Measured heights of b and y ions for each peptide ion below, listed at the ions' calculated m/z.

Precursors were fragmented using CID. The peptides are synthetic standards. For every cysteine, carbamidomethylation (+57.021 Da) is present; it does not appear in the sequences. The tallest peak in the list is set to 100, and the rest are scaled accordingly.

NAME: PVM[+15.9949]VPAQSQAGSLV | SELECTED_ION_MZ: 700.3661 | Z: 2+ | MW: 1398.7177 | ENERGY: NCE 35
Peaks
231.170/5 <y2>
344.164/20 <b3>
375.224/5 <y4>
443.232/73 <b4>
446.261/10 <y5>
540.285/5 <b5>
574.320/7 <y6>
611.322/17 <b6>
661.352/44 <y7>
739.381/51 <b7>
789.410/10 <y8>
826.413/12 <b8>
954.471/24 <b9>
957.500/100 <y10>
1025.508/20 <b10>
1056.568/7 <y11>
1082.530/10 <b11>
1169.562/20 <b12>
//

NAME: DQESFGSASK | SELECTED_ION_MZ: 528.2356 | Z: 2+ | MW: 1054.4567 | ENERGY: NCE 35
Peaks
234.145/6 <y2>
244.093/41 <b2>
305.182/6 <y3>
373.135/22 <b3>
392.214/8 <y4>
449.235/29 <y5>
460.167/9 <b4>
470.722/3 <y9²⁺>
596.304/24 <y6>
607.236/4 <b5>
664.257/3 <b6>
683.336/60 <y7>
751.289/4 <b7>
812.378/100 <y8>
822.326/4 <b8>
909.358/4 <b9>
//

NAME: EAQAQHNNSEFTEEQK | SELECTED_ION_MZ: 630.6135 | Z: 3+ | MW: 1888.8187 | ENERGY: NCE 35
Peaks
275.171/2 <y2>
317.656/1 <y5²⁺>
329.146/1 <b3>
391.190/10 <y6²⁺>
404.214/5 <y3>
447.197/4 <b8²⁺>
455.711/2 <y7²⁺>
490.713/8 <b9²⁺>
499.227/5 <y8²⁺>
528.241/7 <b5>
533.257/14 <y4>
555.234/17 <b10²⁺>
556.249/4 <y9²⁺>
613.270/37 <y10²⁺>
634.304/4 <y5>
679.292/2 <b12²⁺>
681.800/14 <y11²⁺>
745.829/17 <y12²⁺>
779.343/1 <b7>
781.373/100 <y6>
808.335/2 <b14²⁺>
845.377/15 <y14²⁺>
872.364/4 <b15²⁺>
880.895/2 <y15²⁺>
893.386/4 <b8>
910.415/19 <y7>
997.447/6 <y8>
//

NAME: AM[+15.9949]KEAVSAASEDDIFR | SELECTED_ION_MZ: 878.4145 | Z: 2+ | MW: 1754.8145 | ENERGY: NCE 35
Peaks
322.187/4 <y2>
347.175/4 <b3>
435.271/17 <y3>
476.217/8 <b4>
547.254/8 <b5>
550.298/23 <y4>
646.323/25 <b6>
665.325/12 <y5>
705.331/4 <y13²⁺>
717.824/2 <b14²⁺>
733.355/10 <b7>
769.378/25 <y14²⁺>
794.368/15 <y6>
804.392/19 <b8>
842.896/6 <y15²⁺>
881.400/4 <y7>
952.437/44 <y8>
962.461/6 <b10>
1023.474/31 <y9>
1091.504/6 <b11>
1110.506/100 <y10>
1206.531/12 <b12>
1209.575/31 <y11>
1280.612/31 <y12>
1321.558/10 <b13>
1409.654/19 <y13>
1434.642/4 <b14>
1537.749/4 <y14>
1581.710/4 <b15>
//

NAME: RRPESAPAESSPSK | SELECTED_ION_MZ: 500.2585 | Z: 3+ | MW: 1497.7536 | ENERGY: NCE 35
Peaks
147.113/6 <y1>
157.108/3 <b2²⁺>
205.635/1 <b3²⁺>
234.145/10 <y2>
270.156/18 <b4²⁺>
313.210/27 <b2>
331.198/59 <y3>
349.191/22 <b6²⁺>
397.717/7 <b7²⁺>
401.701/32 <y8²⁺>
410.262/3 <b3>
418.230/7 <y4>
433.236/60 <b8²⁺>
437.219/1 <y9²⁺>
480.735/4 <y10²⁺>
505.262/20 <y5>
539.305/6 <b4>
541.273/22 <b10²⁺>
584.789/88 <b11²⁺>
593.783/5 <y12²⁺>
626.337/2 <b5>
633.315/8 <b12²⁺>
634.304/13 <y6>
671.833/2 <y13²⁺>
676.831/100 <b13²⁺>
697.374/6 <b6>
705.341/7 <y7>
802.394/20 <y8>
873.431/4 <y9>
960.463/5 <y10>
1186.559/2 <y12>
//

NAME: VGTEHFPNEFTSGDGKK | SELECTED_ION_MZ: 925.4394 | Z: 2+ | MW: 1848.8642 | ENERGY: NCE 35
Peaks
332.229/6 <y3>
387.187/2 <b4>
441.709/1 <b8²⁺>
504.278/2 <y5>
506.230/2 <b9²⁺>
524.246/13 <b5>
591.310/4 <y6>
663.820/2 <y12²⁺>
671.315/53 <b6>
692.357/8 <y7>
732.349/17 <y13²⁺>
759.828/2 <b14²⁺>
768.367/3 <b7>
788.339/5 <b15²⁺>
796.871/4 <y14²⁺>
839.426/12 <y8>
847.394/5 <y15²⁺>
852.387/17 <b16²⁺>
875.905/7 <y16²⁺>
882.410/5 <b8>
968.468/4 <y9>
1011.453/9 <b9>
1082.511/3 <y10>
1158.521/8 <b10>
1179.564/100 <y11>
1259.569/6 <b11>
1326.632/33 <y12>
1346.601/3 <b12>
1403.623/2 <b13>
1463.691/6 <y13>
1518.650/22 <b14>
1575.671/4 <b15>
1703.766/2 <b16>
//

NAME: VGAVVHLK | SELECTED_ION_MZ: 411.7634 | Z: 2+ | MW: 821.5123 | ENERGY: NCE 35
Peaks
147.113/8 <y1>
157.097/35 <b2>
228.134/40 <b3>
260.197/19 <y2>
282.169/3 <b6²⁺>
298.200/5 <y5²⁺>
327.203/27 <b4>
333.719/77 <y6²⁺>
362.229/95 <y7²⁺>
397.256/27 <y3>
426.271/5 <b5>
496.324/100 <y4>
563.330/19 <b6>
595.393/55 <y5>
666.430/63 <y6>
676.414/18 <b7>
723.451/85 <y7>
//

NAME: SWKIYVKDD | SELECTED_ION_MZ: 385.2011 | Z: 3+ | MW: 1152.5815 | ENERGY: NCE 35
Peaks
134.045/1 <y1>
201.610/1 <b3²⁺>
238.621/4 <y4²⁺>
249.072/4 <y2>
258.152/2 <b4²⁺>
274.119/24 <b2>
320.153/18 <y5²⁺>
339.684/19 <b5²⁺>
376.695/4 <y6²⁺>
377.167/23 <y3>
402.214/5 <b3>
440.742/100 <y7²⁺>
476.235/51 <y4>
510.779/6 <b8²⁺>
515.298/16 <b4>
533.782/63 <y8²⁺>
639.298/23 <y5>
678.361/5 <b5>
752.383/10 <y6>
//

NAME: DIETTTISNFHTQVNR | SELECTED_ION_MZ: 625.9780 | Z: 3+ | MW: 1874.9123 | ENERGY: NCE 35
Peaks
229.118/8 <b2>
358.161/4 <b3>
377.701/1 <y6²⁺>
451.236/3 <y7²⁺>
459.209/4 <b4>
508.257/11 <y8²⁺>
551.773/20 <y9²⁺>
560.256/2 <b5>
608.315/18 <y10²⁺>
617.337/5 <y5>
658.839/30 <y11²⁺>
661.304/2 <b6>
709.363/22 <y12²⁺>
759.887/43 <y13²⁺>
774.388/3 <b7>
824.408/100 <y14²⁺>
861.420/2 <b8>
//

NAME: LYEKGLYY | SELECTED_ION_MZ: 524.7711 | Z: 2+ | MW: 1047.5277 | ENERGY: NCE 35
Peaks
182.081/29 <y1>
277.155/30 <b2>
345.145/28 <y2>
406.197/6 <b3>
434.234/11 <b7²⁺>
468.229/3 <y7²⁺>
515.250/38 <y4>
534.292/2 <b4>
591.314/3 <b5>
643.345/13 <y5>
704.398/29 <b6>
772.388/100 <y6>
867.461/77 <b7>
935.451/9 <y7>
//